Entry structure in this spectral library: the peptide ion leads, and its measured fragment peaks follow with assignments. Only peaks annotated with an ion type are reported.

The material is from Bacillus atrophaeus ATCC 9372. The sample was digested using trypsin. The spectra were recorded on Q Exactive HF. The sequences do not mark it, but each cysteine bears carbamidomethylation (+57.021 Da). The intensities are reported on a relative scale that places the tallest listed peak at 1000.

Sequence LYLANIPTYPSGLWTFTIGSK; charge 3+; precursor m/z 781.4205
171.111 <128> [internal GL]  181.096 <321> [internal PT-H2O]  185.091 <95> [internal PS]
185.127 <126> [internal LA]  186.087 <137> [internal AN]  199.107 <189> [internal PT]
224.102 <157> [internal PSG-H2O]  228.134 <136> [internal NI]  234.144 <167> [y2]
242.113 <230> [internal PSG]  249.159 <519> [a2]  277.154 <530> [b2]
291.165 <409> [y3]  299.171 <351> [internal LAN]  344.157 <259> [internal PTY-H2O]
355.195 <225> [internal PSGL]  362.170 <112> [internal PTY]  390.237 <221> [b3]
404.249 <228> [y4]  412.253 <220> [internal LANI]  462.233 <124> [internal YLAN]
505.294 <233> [y5]  546.251 <105> [internal PTYPS]  558.292 <439> [b5-NH3]
575.318 <327> [b5]  647.345 <393> [y12(2+)]  652.365 <454> [y6]
660.410 <99> [a6]  671.380 <319> [b6-NH3]  688.403 <519> [b6]
728.867 <121> [y13(2+)]  753.412 <743> [y7]  827.917 <118> [y15(2+)]
886.496 <103> [b8]  921.472 <104> [y8-H2O]  939.490 <1000> [y8]
1049.551 <200> [b9]  1052.561 <141> [y9]  1109.598 <309> [y10]
1196.637 <370> [y11]  1275.658 <189> [y12-H2O]  1293.683 <924> [y12]
Certainty: 0.99

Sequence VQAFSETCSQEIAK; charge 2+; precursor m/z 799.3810
120.081 <196> [imm F]  129.102 <244> [y1-H2O]  147.113 <133> [y1]
211.106 <293> [b2-NH3]  218.150 <155> [y2]  228.135 <1000> [b2]
299.171 <652> [b3]  460.270 <126> [y4]  675.364 <124> [y6]
835.392 <136> [y7]  936.438 <302> [y8]  1065.485 <143> [y9]
1152.517 <539> [y10]  1299.600 <220> [y11]  1370.600 <488> [y12]
Certainty: 0.99

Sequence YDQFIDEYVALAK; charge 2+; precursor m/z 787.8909
120.081 <71> [imm F]  129.102 <117> [y1-H2O]  130.086 <62> [y1-NH3]
136.075 <834> [imm Y]  147.113 <150> [y1]  200.138 <59> [y2-H2O]
218.149 <283> [y2]  244.092 <249> [internal DQ]  245.075 <84> [internal DE]
248.138 <150> [internal QF-CO]  251.101 <265> [a2]  276.132 <110> [internal QF]
279.096 <369> [b2]  331.233 <220> [y3]  358.159 <39> [internal IDE]
379.160 <55> [a3]  389.143 <59> [b3-H2O]  390.129 <60> [b3-NH3]
391.160 <107> [internal DQF]  402.270 <457> [y4]  407.155 <641> [b3]
501.337 <160> [y5]  504.244 <40> [internal DQFI]  507.206 <126> [internal DEYV]
526.226 <107> [a4]  554.223 <220> [b4]  639.839 <216> [y11-H2O(2+)]
664.402 <213> [y6]  793.445 <238> [y7]  908.469 <1000> [y8]
1021.553 <722> [y9]  1168.622 <477> [y10]  1279.653 <88> [y11-NH3]
1296.669 <63> [y11]
Certainty: 0.99